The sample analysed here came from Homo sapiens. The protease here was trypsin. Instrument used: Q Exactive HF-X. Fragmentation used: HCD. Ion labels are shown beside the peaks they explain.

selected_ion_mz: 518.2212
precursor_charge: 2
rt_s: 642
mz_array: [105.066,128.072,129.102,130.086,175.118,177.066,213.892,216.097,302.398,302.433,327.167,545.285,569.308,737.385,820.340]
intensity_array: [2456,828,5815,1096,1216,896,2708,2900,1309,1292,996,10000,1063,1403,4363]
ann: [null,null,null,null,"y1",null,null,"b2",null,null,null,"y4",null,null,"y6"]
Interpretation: SQC(cam)DPC(cam)LR
Probability correct: 70%
Alternative assignments: anything else, 30%